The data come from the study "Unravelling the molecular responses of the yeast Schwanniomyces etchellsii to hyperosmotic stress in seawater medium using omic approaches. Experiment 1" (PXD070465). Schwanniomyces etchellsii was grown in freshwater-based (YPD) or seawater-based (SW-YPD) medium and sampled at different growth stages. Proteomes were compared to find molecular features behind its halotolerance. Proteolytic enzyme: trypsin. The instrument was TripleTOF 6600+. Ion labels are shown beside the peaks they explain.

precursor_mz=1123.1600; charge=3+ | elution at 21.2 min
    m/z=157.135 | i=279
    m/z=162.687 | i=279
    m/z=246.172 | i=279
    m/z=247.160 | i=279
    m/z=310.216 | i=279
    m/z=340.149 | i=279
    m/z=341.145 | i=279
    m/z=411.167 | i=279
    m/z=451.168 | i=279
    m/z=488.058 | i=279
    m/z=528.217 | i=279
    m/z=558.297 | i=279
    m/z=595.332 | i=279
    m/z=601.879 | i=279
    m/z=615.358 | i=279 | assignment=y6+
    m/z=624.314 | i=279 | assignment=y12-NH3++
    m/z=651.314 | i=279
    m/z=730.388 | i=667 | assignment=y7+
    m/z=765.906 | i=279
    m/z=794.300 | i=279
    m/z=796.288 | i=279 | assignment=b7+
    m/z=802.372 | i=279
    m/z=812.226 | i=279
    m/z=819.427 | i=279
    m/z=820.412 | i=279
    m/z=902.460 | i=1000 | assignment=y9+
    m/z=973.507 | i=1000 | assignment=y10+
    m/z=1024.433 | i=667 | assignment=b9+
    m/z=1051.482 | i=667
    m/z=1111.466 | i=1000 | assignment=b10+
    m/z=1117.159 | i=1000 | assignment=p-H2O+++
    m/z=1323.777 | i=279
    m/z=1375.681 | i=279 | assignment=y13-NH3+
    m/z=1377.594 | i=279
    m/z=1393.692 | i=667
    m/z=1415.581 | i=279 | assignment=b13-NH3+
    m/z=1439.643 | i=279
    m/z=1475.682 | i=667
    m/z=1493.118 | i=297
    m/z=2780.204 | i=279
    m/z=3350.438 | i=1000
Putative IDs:
#1 ESNC[Carbamidomethyl]PHADLSGYTHDGSFQQYATADAVQAAR - 0.60
Precursor neutral mass: 3366.458 Da